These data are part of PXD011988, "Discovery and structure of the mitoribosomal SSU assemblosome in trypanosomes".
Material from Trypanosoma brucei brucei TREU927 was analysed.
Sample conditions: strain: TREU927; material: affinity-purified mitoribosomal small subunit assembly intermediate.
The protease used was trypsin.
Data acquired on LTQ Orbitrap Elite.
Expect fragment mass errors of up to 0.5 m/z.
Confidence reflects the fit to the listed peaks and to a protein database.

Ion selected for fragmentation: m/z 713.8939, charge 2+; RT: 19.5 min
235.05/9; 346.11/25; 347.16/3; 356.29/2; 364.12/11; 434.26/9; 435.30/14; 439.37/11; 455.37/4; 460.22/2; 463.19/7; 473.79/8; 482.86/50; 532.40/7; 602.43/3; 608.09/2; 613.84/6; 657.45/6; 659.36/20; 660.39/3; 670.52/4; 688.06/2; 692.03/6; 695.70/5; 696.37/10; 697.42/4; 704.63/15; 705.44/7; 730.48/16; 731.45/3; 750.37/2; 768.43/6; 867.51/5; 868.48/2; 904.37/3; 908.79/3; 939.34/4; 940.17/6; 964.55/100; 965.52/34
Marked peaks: 460.22 is y4, 602.43 is y6, 659.36 is y7, 730.48 is y8, 867.51 is y9, 434.26 is y9²⁺, 964.55 is y10, 482.86 is y10²⁺, 613.84 is y12²⁺, 657.45 is y13²⁺, 364.12 is b3, 463.19 is b4, 697.42 is b6, 768.43 is b7, 473.79 is y10-H2O²⁺, 346.11 is b3-H2O, 750.37 is b7-H2O, 435.30 is a4, 704.63 is precursor-H2O²⁺, 660.39 is y7 isotope, 731.45 is y8 isotope, 965.52 is y10 isotope
Peptide: LSYVPHAGAATIAR
Posterior probability: 99%
PTMs: none
Chemical formula: C64H103N19O18
Precursor error: +0.3 ppm
Share of listed intensity explained: 80%
Bonds covered: 9 of 13
Protein: Uncharacterized protein (Tb11.47.0024, Q387C7)
Precursor neutral mass: 1425.773 Da
Residues the ladder does not order: T11-R14